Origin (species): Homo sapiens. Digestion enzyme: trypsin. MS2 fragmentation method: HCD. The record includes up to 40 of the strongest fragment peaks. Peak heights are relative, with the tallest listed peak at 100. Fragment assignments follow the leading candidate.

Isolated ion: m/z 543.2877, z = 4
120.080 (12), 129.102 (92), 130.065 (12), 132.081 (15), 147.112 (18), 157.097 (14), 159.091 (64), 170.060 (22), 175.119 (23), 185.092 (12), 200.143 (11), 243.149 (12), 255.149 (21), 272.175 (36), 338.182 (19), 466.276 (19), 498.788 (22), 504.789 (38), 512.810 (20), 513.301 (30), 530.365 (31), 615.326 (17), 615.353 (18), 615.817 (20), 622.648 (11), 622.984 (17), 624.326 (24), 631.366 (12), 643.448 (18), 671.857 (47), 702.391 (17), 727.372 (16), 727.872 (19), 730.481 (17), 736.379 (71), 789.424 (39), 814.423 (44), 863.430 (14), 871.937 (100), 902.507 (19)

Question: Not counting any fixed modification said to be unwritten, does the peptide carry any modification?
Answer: No modification to report.

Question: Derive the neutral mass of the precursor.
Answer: Multiplying (m/z − 1.00728) by 4 gives a neutral mass of 2169.122 Da.

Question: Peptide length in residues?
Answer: It contains 17 residues.

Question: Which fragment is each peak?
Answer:
immonium F 120.08
int. GV-CO 129.10
int. GV 157.10
immonium W 159.09
y1 175.12
a2 272.18
y2 338.18
y3 466.28
y15^3+ 624.33
y10^2+ 671.86
y11-H2O^2+ 727.37
y11-NH3^2+ 727.87
y11^2+ 736.38
y13^2+ 814.42
y14-NH3^2+ 863.43
y14^2+ 871.94

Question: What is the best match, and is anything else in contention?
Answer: WLKDGVELTREETFKYR - 0.99

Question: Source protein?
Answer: Myosin-binding protein C, cardiac-type (MYBPC3, Q14896), residues 486 to 502.

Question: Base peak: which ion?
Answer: The signal at m/z 871.937 corresponds to y14^2+, namely the last 14 residues (DGVELTREETFKYR), charge 2+.

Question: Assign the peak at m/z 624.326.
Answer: The ion y15^3+ accounts for m/z 624.326: the last 15 residues (KDGVELTREETFKYR), charge 3+.

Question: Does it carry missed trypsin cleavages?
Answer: n = 3; after K3, R10 and K15.